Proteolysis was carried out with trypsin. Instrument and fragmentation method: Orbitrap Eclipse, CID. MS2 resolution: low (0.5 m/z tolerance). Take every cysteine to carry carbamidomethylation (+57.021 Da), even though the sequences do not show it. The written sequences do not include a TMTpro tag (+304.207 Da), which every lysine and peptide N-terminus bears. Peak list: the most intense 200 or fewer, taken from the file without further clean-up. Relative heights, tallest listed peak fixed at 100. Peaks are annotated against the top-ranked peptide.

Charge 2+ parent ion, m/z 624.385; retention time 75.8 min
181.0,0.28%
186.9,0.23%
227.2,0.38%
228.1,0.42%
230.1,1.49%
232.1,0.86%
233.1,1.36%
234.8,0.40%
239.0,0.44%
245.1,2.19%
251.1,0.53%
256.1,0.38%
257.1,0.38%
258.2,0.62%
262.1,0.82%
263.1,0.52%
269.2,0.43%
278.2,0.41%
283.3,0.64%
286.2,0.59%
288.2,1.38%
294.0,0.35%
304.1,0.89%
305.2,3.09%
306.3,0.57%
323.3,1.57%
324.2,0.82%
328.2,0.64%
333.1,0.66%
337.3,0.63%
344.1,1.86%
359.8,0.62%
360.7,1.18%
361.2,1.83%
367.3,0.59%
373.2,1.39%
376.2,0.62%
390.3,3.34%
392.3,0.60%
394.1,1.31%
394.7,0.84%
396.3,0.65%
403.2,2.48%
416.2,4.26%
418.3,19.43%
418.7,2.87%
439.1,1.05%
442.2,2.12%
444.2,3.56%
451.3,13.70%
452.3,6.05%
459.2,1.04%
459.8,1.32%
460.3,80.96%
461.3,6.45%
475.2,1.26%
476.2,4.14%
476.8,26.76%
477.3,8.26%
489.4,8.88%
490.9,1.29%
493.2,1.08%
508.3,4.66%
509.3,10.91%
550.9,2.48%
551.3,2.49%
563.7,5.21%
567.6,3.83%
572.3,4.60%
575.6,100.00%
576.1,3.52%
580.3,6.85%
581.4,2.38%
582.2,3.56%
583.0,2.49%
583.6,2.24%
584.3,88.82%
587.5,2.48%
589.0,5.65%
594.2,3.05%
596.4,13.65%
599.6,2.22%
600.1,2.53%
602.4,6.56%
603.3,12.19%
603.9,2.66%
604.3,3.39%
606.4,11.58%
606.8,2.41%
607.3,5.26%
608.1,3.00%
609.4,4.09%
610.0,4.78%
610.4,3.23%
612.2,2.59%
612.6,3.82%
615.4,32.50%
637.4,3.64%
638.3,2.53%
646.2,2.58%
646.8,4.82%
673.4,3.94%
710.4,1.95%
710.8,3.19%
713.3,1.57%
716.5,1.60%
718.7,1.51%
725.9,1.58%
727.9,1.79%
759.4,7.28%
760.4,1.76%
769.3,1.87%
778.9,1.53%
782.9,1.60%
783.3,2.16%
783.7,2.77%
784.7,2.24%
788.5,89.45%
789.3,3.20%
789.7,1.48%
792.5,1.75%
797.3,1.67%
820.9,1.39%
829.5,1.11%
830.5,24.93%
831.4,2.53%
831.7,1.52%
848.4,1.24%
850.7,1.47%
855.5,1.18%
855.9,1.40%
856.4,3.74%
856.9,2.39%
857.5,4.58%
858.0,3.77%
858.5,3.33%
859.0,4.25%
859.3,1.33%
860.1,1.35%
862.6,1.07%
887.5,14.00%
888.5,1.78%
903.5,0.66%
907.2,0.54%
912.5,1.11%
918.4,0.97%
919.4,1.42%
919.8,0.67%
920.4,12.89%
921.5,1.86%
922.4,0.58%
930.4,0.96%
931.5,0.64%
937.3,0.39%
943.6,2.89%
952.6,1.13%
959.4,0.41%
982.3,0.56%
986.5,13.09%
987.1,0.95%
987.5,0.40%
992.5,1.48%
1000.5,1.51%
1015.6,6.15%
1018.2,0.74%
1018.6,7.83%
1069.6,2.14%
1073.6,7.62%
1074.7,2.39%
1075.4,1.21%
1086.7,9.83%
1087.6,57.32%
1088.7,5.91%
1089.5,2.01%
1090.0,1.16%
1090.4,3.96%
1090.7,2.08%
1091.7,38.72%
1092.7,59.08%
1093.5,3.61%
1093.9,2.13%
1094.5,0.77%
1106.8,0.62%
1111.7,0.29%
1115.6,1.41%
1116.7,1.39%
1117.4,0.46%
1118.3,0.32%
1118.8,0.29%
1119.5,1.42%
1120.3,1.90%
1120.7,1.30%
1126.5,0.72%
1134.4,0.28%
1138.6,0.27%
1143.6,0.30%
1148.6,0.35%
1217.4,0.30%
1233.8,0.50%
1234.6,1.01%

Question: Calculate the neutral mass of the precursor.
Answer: 1246.755 Da, the result of (m/z minus 1.00728) times 2.

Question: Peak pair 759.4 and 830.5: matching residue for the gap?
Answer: A residue mass of 71.0, that of alanine (A), matches the observed gap of 71.1.

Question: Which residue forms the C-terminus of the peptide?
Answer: Arginine [R].

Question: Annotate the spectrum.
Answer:
460.3 y4
759.4 y7 +LAD
830.5 y8 +A
418.3 b1 +L
489.4 b2 +A
602.4 b3 +L
673.4 b4 +A
788.5 b5 +D
887.5 b6 +V
986.5 b7 +V
1073.6 b8 +S
245.1 y2-NH3
442.2 y4-H2O
584.3 b3-H2O
390.3 a1
615.4 parent-H2O++
760.4 y7 13C
789.3 b5 13C
831.4 y8 13C
888.5 b6 13C
1074.7 b8 13C

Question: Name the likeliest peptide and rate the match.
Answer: {"LALADVVSR": "99%"}

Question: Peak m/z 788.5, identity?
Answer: m/z: 788.5 | Ion: b5 | Description: the first 5 residues (LALAD), charge 1+

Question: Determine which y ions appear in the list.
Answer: y4, y7 and y8.

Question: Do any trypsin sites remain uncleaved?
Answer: No site was missed.